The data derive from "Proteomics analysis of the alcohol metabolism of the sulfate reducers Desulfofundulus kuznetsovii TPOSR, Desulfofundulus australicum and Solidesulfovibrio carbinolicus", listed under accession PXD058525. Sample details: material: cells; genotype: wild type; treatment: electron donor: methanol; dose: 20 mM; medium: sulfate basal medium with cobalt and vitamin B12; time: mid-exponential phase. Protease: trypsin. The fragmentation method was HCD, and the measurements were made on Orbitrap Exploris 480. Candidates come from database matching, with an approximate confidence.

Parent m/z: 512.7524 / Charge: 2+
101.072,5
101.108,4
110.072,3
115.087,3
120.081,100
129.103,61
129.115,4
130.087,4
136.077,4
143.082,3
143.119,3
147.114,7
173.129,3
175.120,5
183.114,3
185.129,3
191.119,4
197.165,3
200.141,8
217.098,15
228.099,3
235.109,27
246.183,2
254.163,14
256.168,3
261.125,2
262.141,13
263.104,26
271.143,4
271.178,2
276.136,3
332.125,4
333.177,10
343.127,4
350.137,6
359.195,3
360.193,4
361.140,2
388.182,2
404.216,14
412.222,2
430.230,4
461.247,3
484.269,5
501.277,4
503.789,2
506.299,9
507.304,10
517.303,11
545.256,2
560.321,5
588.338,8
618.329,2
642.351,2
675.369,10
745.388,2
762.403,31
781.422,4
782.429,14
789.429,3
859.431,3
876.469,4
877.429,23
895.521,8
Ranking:
#1 FDSSALAAKD, probability 99%
Modified residues: none; Calculated mass: 1023.4873 Da; Share of listed intensity explained: 55%; Precursor neutral mass: 1023.490 Da; Residues whose order the peaks leave open: K9-D10
Annotation:
imm(F) 120.081
y8 762.403
a2 235.109
b2 263.104
y9 877.429
y4 404.216
y2 262.141
y5 517.303
y3 333.177
y7 675.369
y6 588.338
int(AK) 200.141
b3 350.137
imm(K) 101.108
b3-H2O 332.125
int(AA) 143.082
int(AL) 185.129
int(AA-CO) 115.087
int(SSAL) 359.195
int(ALA) 256.168
int(AAK) 271.178
int(DSSA) 361.140